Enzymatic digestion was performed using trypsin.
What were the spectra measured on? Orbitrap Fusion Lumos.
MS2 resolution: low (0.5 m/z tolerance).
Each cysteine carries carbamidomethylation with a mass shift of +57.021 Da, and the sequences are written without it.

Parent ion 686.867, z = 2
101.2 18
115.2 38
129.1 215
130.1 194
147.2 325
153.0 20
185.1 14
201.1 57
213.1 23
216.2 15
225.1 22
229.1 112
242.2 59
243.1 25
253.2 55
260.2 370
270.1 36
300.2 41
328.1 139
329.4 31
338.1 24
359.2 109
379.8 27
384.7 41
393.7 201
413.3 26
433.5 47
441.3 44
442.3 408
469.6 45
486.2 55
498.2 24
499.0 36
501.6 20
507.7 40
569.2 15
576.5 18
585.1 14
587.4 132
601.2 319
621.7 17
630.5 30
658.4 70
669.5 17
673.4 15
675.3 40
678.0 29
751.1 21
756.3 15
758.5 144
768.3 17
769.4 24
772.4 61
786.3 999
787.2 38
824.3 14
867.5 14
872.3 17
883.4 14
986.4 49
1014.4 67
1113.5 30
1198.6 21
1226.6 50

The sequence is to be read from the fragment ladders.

Precursor (2+) at m/z 686.867: neutral mass 1371.719 Da.

The y series goes from the C-terminus, and its starting value is water plus a proton (19.018):
y1 147.2: +128.2 = K/Q
y2 260.2: +113.0 = L/I
y3 359.2: +99.0 = V
y5 587.4: +228.2 = a gap consistent with D + L/I, or E + V, or M + P, or N + N
y7 772.4: +185.0 = a gap consistent with A + N, or G + K/Q
The gap from the last y ion to the whole peptide (MH+) is 600.3, which corresponds to a gap that this step does not resolve

From a start of one proton (1.007), the b ions read from the N-terminal end:
b2 270.1: +269.1 = a gap consistent with L/I + R
b4 486.2: +216.1 = a gap consistent with D + T, or E + S
b5 601.2: +115.0 = D
b6 658.4: +57.2 = G
b7 786.3: +127.9 = K/Q
b8 883.4: +97.1 = P
b9 1014.4: +131.0 = M
b10 1113.5: +99.1 = V
b11 1226.6: +113.1 = L/I
The gap from the last b ion to the whole peptide (MH+, less water) is 128.1, which corresponds to K/Q

Putting the steps together: [269.1 Da][216.1 Da]DG(K/Q)PMVL(K/Q). This is not a full sequence. Read L as L or I.

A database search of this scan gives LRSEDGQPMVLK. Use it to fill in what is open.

269.1 = LR (calculated 269.185)
216.1 = SE (calculated 216.075)
Calculated mass 1371.718 Da; observed 1371.719 Da.

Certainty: confident, 99%
Peak labels: y(1)-H2O = 129.1, y(1) = 147.2, b(2)-NH3 = 253.2, y(2) = 260.2, b(2) = 270.1, y(3) = 359.2, b(7)++ = 393.7, b(8)++ = 442.3, b(4) = 486.2, b(9)++ = 507.7, y(5) = 587.4, b(5) = 601.2, b(6) = 658.4, prec-H2O++ = 678.0, a(7) = 758.5, b(7)-NH3 = 769.4, y(7) = 772.4, b(7) = 786.3, b(7) iso1 = 787.2, b(8) = 883.4, a(9) = 986.4, b(9) = 1014.4, b(10) = 1113.5, a(11) = 1198.6, b(11) = 1226.6